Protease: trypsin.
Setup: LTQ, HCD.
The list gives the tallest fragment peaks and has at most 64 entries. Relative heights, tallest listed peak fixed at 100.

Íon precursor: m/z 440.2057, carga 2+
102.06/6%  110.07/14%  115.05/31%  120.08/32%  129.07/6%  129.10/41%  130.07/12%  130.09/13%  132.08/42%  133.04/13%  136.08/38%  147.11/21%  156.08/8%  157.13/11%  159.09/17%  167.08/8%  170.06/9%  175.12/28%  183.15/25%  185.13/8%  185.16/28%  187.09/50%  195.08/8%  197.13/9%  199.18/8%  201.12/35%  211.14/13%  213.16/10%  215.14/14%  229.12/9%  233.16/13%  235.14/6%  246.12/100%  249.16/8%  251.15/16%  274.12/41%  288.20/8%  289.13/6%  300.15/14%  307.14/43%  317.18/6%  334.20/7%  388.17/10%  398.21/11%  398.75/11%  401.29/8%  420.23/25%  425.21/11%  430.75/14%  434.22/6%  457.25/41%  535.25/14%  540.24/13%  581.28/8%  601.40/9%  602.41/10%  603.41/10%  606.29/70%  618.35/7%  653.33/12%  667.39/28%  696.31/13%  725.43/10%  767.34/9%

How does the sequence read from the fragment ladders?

The 2+ precursor ion, m/z 440.2057, has neutral mass 878.397 Da.

We read the y series from the C-terminus, starting from water plus a proton (19.018):
y1 147.11: +128.09 = K
y2 307.14: +160.03 = C(+57.02)
y3 420.23: +113.09 = L/I
y4 535.25: +115.02 = D
y5 606.29: +71.04 = A
MH+ - last y ion: 273.11 = a gap that may be C(+57.02) + L/I, or S + W (this step gives no order)

Partial sequence: <gap 273.11>ADLC[Carbamidomethyl]K. Leu and Ile weigh the same, so both are written L.

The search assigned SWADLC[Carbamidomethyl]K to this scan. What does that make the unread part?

The gap of 273.11 is SW, calculated 273.111.
The peptide's calculated mass is 878.396 Da.

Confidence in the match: 99%
Identified fragments:
246.12 → a2
606.29 → y5
307.14 → y2
274.12 → b2
129.10 → y1-H2O
420.23 → y3
147.11 → y1
159.09 → immonium W
535.25 → y4
300.15 → int. ADL
133.04 → immonium C(cam)
130.09 → y1-NH3
388.17 → y6-NH3++
289.13 → y2-H2O